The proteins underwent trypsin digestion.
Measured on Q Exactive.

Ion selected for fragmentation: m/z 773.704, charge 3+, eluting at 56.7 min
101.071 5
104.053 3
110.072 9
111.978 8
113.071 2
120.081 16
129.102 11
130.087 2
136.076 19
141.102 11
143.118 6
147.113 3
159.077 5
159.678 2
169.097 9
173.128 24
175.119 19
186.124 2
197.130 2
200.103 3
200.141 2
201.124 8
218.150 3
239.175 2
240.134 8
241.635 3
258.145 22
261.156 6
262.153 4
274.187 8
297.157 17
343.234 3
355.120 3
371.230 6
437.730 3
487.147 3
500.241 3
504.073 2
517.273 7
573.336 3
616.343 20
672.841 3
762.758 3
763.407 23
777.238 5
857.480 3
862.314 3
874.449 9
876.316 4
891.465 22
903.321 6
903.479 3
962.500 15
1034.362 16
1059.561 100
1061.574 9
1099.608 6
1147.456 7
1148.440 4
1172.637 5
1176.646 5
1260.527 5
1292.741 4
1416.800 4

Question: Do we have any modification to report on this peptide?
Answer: Yes, this peptide has carbamidomethylation on C4 and carbamidomethylation on C7.

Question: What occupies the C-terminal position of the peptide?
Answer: R (arginine).

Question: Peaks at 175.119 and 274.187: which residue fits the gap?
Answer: For a gap of 99.068, the match is valine (V), with residue mass 99.068.

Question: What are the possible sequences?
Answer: GTVC[Carbamidomethyl]MGC[Carbamidomethyl]HMILPAQFVNEVR
Probability correct: 0.99

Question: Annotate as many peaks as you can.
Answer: 101.071 -> imm Q; 104.053 -> imm M; 110.072 -> imm H; 120.081 -> imm F; 141.102 -> internal PA-CO; 159.077 -> b2; 169.097 -> internal PA; 175.119 -> y1; 200.103 -> internal AQ; 240.134 -> b3-H2O; 258.145 -> b3; 274.187 -> y2; 297.157 -> internal PAQ; 355.120 -> internal GC[Carbamidomethyl]H; 437.730 -> y7-NH3++; 500.241 -> y4-NH3; 517.273 -> y4; 616.343 -> y5; 763.407 -> y6; 874.449 -> y7-NH3; 891.465 -> y7; 903.321 -> b8; 962.500 -> y8; 1034.362 -> b9; 1059.561 -> y9; 1147.456 -> b10; 1172.637 -> y10; 1260.527 -> b11
Likely co-fragmented peptide: TVGIIGFGNIGQAVAK, charge 2, m/z 772.95; its peaks: 147.113 -> y1; 201.124 -> b2; 218.150 -> y2; 371.230 -> b4; 573.336 -> y6; 857.480 -> y9; 1061.574 -> y11